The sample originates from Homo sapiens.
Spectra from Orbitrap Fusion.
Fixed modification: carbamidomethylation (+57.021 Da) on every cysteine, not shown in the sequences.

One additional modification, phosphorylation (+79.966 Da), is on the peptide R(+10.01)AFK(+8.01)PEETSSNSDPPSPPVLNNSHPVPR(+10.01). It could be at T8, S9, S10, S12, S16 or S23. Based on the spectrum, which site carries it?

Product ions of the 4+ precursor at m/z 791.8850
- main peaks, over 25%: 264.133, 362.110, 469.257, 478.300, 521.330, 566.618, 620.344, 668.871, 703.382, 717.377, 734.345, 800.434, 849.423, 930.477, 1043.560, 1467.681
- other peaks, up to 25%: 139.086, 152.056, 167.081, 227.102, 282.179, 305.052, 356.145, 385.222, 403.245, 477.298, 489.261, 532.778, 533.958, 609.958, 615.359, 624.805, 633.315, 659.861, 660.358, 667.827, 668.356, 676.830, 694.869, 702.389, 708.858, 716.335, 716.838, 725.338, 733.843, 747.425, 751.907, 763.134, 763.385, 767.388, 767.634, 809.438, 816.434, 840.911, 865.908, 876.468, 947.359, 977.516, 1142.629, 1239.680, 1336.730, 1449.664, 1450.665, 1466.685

y15+++ at 566.618, b13++ at 734.345 and b13 at 1467.681: consistent with S16, not with S12. y15+++ at 566.618, b13++ at 734.345 and b13 at 1467.681 will fit S16 but will not fit S10. The ion evidence from y15+++ at 566.618, b13++ at 734.345 and b13 at 1467.681 matches a modified S16 and not a modification on S9. The site of modification is S16; the peptide is R(+10.01)AFK(+8.01)PEETSSNSDPPS(+79.97)PPVLNNSHPVPR(+10.01).

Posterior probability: 0.99
Ion assignments: 282.18 [y2], 478.30 [y4], 615.36 [y5], 702.39 [y6], 816.43 [y7], 930.48 [y8], 1043.56 [y9], 1142.63 [y10], 1239.68 [y11], 620.34 [y11++], 1336.73 [y12], 668.87 [y12++], 849.42 [y15++], 566.62 [y15+++], 385.22 [b3], 521.33 [b4], 747.43 [b6], 876.47 [b7], 977.52 [b8], 489.26 [b8++], 532.78 [b9++], 633.32 [b11++], 676.83 [b12++], 1467.68 [b13], 734.35 [b13++], 659.86 [y12-H2O++], 660.36 [y12-NH3++], 703.38 [y13-H3PO4++], 751.91 [y14-H3PO4++], 800.43 [y15-H3PO4++], 840.91 [y15-NH3++], 624.81 [b11-NH3++], 667.83 [b12-H2O++], 1449.66 [b13-H2O], 1450.67 [b13-NH3], 725.34 [b13-H2O++], 865.91 [b16-H3PO4++], 767.39 [p-H3PO4++++], 227.10 [internal-PE], 356.15 [internal-PEE], 362.11 [internal-PPS(+79.97)], 767.63 [p-H3PO4++++ M+1]